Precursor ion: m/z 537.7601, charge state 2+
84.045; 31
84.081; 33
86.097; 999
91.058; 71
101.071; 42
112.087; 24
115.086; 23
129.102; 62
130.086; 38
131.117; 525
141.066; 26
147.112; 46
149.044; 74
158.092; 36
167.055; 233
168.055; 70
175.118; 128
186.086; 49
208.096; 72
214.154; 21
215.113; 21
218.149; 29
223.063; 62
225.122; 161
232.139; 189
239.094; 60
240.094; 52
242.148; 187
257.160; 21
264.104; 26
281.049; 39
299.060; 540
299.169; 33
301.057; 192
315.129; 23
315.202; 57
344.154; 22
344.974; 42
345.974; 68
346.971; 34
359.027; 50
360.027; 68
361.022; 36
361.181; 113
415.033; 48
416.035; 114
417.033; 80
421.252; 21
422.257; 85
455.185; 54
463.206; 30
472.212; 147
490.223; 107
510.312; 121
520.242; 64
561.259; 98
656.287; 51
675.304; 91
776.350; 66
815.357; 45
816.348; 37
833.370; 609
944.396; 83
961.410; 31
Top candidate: LQGTNAEEGR
Probability correct: 99%
Alternatives: none in contention
Mods: none | Formula: C42H71N15O18 | Theoretical neutral mass: 1073.5102 Da | Precursor neutral mass: 1073.506 Da | Residues the ladder does not order: L1-Q2
What each peak is:
84.045; 31 <imm. E-H2O>
84.081; 33 <?>
86.097; 999 <imm. L/I>
91.058; 71 <?>
101.071; 42 <imm. Q>
112.087; 24 <imm. R-NH3>
115.086; 23 <?>
129.102; 62 <?>
130.086; 38 <?>
131.117; 525 <?>
141.066; 26 <?>
147.112; 46 <?>
149.044; 74 <?>
158.092; 36 <y1-NH3>
167.055; 233 <?>
168.055; 70 <?>
175.118; 128 <y1>
186.086; 49 <int QG>
208.096; 72 <?>
214.154; 21 <a2>
215.113; 21 <y2-NH3>
218.149; 29 <?>
223.063; 62 <?>
225.122; 161 <b2-NH3>
232.139; 189 <y2>
239.094; 60 <?>
240.094; 52 <?>
242.148; 187 <b2>
257.160; 21 <?>
264.104; 26 <?>
281.049; 39 <?>
299.060; 540 <?>
299.169; 33 <b3>
301.057; 192 <?>
315.129; 23 <int NAE>
315.202; 57 <?>
344.154; 22 <y3-NH3>
344.974; 42 <?>
345.974; 68 <?>
346.971; 34 <?>
359.027; 50 <?>
360.027; 68 <?>
361.022; 36 <?>
361.181; 113 <y3>
415.033; 48 <?>
416.035; 114 <?>
417.033; 80 <?>
421.252; 21 <?>
422.257; 85 <?>
455.185; 54 <?>
463.206; 30 <?>
472.212; 147 <y4-H2O>
490.223; 107 <y4>
510.312; 121 <?>
520.242; 64 <?>
561.259; 98 <y5>
656.287; 51 <?>
675.304; 91 <y6>
776.350; 66 <y7>
815.357; 45 <y8-H2O>
816.348; 37 <y8-NH3>
833.370; 609 <y8>
944.396; 83 <y9-NH3>
961.410; 31 <?>

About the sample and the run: The sample originates from Nitrospira moscoviensis. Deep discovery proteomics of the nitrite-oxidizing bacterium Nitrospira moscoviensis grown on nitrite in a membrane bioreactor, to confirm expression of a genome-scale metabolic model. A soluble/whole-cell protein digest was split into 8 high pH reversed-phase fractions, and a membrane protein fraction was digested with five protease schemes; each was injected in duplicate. Recorded for this sample: run type: fraction series; strain: M-1; genome: NZ_CP011801.1; material: cells; medium: NOB mineral salts medium with nitrite; setting: membrane bioreactor, steady state; extract: soluble protein fraction, high pH reversed-phase fractionated; fraction: high pH fraction 1. Protease: trypsin. Instrument for these spectra: Q Exactive.